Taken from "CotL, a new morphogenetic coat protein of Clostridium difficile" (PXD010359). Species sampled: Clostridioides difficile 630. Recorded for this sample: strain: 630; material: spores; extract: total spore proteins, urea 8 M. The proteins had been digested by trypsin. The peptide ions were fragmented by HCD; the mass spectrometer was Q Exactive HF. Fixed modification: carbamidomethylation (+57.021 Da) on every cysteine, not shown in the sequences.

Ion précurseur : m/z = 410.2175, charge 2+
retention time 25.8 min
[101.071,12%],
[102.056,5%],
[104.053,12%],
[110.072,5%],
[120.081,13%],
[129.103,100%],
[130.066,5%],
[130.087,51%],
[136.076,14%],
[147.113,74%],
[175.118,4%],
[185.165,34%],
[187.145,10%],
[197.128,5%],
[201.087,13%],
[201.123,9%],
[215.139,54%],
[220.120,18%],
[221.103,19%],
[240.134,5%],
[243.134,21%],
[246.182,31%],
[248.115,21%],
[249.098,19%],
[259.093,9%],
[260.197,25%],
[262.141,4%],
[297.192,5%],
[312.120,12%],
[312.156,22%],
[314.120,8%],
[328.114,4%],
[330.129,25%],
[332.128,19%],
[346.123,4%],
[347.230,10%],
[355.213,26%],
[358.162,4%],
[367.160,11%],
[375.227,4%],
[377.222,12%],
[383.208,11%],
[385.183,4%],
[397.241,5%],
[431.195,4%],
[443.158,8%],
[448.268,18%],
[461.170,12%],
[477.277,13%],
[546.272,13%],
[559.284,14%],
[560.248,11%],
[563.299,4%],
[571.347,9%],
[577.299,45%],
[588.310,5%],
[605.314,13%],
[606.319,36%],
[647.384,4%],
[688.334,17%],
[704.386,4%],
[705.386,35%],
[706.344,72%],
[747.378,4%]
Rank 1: IEEAMVK
Certainty: probable
Modified residues: none
Calculated mass: 818.4208 Da
Precursor error: -0.4 ppm
Intensity explained: 51%
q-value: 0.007
Protein: Malonyl CoA-acyl carrier protein transacylase (fabD, Q18B46)
Protein positions: 175-181
Taxon: Clostridioides difficile
Fragment annotation:
immonium E	102.056
immonium M	104.053
y1-18	129.103
y1-17	130.087
y1	147.113
a2	215.139
b2	243.134
y2	246.182
int. EEA-18	312.120
int. EEA	330.129
int. EAM	332.128
y3	377.222
int. EAMV	431.195
int. EEAM	461.170
y5	577.299
y6-18	688.334
y6	706.344